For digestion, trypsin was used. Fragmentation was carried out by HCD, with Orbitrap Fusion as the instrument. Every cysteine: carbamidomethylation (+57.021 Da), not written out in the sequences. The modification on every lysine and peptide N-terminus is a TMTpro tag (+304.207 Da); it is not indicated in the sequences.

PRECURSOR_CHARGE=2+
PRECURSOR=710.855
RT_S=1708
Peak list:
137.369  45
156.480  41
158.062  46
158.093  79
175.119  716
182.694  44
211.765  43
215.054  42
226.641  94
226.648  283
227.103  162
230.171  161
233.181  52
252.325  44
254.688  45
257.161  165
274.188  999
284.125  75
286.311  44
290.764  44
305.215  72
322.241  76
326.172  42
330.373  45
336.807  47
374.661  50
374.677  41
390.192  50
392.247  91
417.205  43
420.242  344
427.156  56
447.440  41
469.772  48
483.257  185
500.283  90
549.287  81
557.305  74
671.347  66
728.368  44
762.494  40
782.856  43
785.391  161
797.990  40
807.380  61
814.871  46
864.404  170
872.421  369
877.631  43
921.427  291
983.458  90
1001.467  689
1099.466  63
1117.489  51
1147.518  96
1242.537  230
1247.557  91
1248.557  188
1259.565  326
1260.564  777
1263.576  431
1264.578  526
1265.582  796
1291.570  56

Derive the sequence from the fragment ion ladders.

The uncharged mass of the precursor at m/z 710.855 (2+) is 1419.695 Da.

We read the y series from the C-terminus, starting from water plus a proton (19.018):
y1 175.119: +156.101 = R
y2 274.188: +99.069 = V
y4 500.283: +226.095 = possibly E + P
y5 557.305: +57.022 = G
y ion 671.347: +114.042 = possibly N, or G + G
y ion 728.368: +57.021 = G
y ion 785.391: +57.023 = G
y ion 872.421: +87.030 = S
y ion 1001.467: +129.046 = E
The whole peptide (MH+) lies 419.24 above the last y ion, matching D with the terminal +304.21

From the N-terminus, the b series, with one proton (1.007) as its origin:
b1 420.242: +419.235 = D with the terminal +304.21
b2 549.287: +129.045 = E
b ion 807.380: +258.093 = possibly E + E
b ion 864.404: +57.024 = G
b ion 921.427: +57.023 = G
b ion 1147.518: +226.091 = possibly E + P
MH+ minus water minus the last b ion: 255.17 = possibly R + V

The complement of y 671.347 lies 57.02 from b 807.380: G

That gives DESGGGGG[gap 226.091]VR; these steps do not settle the rest.

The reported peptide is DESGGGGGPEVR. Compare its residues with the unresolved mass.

226.091 Da is PE, whose residues add up to 226.095.
Whole peptide: calculated 1419.691 Da, measured 1419.695.

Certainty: 99%
Peak identities: y1-NH3 158.093, y1 175.119, PE internal 227.103, y2-NH3 257.161, y2 274.188, GPE internal 284.125, intact tag 305.215, PEV internal 326.172, a1 392.247, b1 420.242, y4-NH3 483.257, y4 500.283, b2 549.287, y5 557.305, y7 671.347, y8 728.368, y9 785.391, b6 807.380, b7 864.404, y10 872.421, b8 921.427, y11-H2O 983.458, y11 1001.467, b10 1147.518